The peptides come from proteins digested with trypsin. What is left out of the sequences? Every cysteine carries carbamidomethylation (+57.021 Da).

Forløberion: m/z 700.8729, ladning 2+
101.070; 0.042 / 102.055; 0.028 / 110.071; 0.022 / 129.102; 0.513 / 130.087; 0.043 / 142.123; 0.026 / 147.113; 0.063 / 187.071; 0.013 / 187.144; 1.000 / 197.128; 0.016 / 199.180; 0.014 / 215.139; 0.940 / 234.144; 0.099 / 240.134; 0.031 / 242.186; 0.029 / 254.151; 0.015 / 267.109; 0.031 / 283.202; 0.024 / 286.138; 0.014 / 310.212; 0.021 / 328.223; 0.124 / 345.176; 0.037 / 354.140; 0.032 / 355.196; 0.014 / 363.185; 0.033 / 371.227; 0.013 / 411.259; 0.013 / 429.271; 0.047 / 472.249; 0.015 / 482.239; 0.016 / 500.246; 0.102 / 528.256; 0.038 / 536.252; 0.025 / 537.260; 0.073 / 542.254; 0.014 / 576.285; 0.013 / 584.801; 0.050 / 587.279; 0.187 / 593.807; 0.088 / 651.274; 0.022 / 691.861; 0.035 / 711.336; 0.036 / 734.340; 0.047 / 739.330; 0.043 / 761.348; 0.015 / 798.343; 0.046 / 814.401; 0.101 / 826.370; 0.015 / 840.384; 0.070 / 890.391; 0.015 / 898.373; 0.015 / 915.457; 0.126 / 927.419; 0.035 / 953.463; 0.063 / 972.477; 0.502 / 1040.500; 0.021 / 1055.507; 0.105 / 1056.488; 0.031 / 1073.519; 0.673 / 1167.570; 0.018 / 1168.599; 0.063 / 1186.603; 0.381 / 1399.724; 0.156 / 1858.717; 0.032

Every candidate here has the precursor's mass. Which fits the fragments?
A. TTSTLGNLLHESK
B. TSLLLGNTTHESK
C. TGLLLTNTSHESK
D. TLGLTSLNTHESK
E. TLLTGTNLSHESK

Option: E; peptide: TLLTGTNLSHESK. The matched b and y ions number 4 for A, 4 for B, 5 for C, 8 for D and 15 for E.

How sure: confident, 99%
Peak identities: 187.144 a2 | 215.139 b2 | 1073.519 y10 | 129.102 y1-H2O | 972.477 y9 | 1186.603 y11 | 587.279 y5 | 915.457 y8 | 328.223 b3 | 1055.507 y10-H2O | 500.246 y4 | 814.401 y7 | 234.144 y2 | 593.807 y11++ | 537.260 y10++ | 147.113 y1 | 1168.599 y11-H2O | 584.801 y11-H2O++ | 429.271 b4 | 130.087 y1-NH3 | 528.256 y10-H2O++ | 345.176 y3-H2O | 691.861 p-H2O++ | 363.185 y3 | 354.140 internal-SHE | 1056.488 y10-NH3 | 267.109 internal-HE | 102.055 imm(E) | 110.071 imm(H) | 310.212 b3-H2O | 482.239 y4-H2O | 197.128 b2-H2O | 411.259 b4-H2O